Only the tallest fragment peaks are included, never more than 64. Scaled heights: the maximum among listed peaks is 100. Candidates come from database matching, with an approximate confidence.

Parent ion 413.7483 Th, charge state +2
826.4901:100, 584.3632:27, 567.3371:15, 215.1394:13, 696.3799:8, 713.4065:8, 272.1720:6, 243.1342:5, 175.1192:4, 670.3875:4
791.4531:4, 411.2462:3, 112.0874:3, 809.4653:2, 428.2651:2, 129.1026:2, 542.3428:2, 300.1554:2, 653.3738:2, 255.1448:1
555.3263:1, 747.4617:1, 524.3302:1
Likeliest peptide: LEGVRPR - almost certain, 99%
Modified residues: none
Chemical formula: C35H63N13O10
Backbone bonds with an ion: 5 of 6
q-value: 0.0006
Protein: Uncharacterized ATPase YjoB (yjoB, O34703)
Protein positions: 146-152
Precursor neutral mass: 825.482 Da
Cleavage: one end was not made by the enzyme
Order taken from the database: V4-R5
Peaks accounted for: y1 = 175.1192, y2 = 272.1720, y5 = 584.3632, y6 = 713.4065, b2 = 243.1342, b3 = 300.1554, b5 = 555.3263, y2-NH3 = 255.1448, y3-NH3 = 411.2462, y5-NH3 = 567.3371, y6-NH3 = 696.3799, a2 = 215.1394, parent = 826.4901, immonium R-NH3 = 112.0874

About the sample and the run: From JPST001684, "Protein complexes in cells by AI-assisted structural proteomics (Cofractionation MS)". The sample material stems from Bacillus subtilis subsp. subtilis str. 168. Experimental condition: strain: 168. The proteins underwent trypsin digestion. Run on Q Exactive.